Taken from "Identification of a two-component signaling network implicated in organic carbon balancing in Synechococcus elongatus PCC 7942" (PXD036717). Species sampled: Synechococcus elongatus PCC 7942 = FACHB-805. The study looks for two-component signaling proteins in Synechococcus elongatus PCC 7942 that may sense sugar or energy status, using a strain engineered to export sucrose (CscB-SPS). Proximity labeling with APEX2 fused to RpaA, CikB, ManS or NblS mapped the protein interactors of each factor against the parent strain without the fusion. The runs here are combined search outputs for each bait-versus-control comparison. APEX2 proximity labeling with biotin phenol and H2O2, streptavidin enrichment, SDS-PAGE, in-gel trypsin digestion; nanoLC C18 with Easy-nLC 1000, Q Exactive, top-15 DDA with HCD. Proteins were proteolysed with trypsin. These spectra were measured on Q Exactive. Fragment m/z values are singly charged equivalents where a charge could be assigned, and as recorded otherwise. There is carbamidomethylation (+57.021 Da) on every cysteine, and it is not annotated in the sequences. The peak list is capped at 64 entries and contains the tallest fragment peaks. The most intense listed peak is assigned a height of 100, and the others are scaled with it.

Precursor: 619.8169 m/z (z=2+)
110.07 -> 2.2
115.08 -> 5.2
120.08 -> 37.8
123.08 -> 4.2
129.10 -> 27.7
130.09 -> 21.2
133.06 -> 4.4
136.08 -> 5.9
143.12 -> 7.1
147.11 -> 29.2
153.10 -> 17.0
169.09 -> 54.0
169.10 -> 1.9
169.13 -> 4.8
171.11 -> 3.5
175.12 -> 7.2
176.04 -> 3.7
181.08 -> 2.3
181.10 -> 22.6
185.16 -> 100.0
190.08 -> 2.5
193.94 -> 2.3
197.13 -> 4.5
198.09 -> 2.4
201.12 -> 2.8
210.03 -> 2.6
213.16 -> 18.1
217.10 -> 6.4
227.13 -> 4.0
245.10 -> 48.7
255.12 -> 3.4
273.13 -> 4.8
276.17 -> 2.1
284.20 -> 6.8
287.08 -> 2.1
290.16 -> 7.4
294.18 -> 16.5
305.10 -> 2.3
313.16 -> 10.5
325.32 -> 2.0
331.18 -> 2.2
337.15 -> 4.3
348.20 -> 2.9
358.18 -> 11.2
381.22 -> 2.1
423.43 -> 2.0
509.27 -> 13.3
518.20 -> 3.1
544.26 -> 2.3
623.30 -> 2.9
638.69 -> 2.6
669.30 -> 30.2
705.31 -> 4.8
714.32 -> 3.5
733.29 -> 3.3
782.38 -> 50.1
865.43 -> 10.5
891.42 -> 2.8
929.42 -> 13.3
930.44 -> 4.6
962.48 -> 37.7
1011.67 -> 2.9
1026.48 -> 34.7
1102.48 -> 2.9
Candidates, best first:
* LVPM(+15.99)LCGSAFK | very strong, 99%
Formula: C55H91N13O15S2
Precursor error: -0.5 ppm
Intensity explained: 68%
Cleavages seen: 7 of 10
Protein: Elongation factor G (fusA, Q31PV4)
Protein positions: 256-266
Species: Synechococcus elongatus
Residues whose order the peaks leave open: L1-V2, G7-A9
Interpreted peaks: 147.11 y1 | 294.18 y2 | 509.27 y5 | 669.30 y6 | 782.38 y7 | 929.42 y8 | 1026.48 y9 | 213.16 b2 | 129.10 y1-H2O | 130.09 y1-NH3 | 276.17 y2-H2O | 865.43 y8-CH4SO | 962.48 y9-CH4SO | 185.16 a2 | 169.13 internal VP-CO | 197.13 internal VP | 217.10 internal PM(+15.99)-CO | 245.10 internal PM(+15.99) | 358.18 internal PM(+15.99)L | 120.08 imm(F)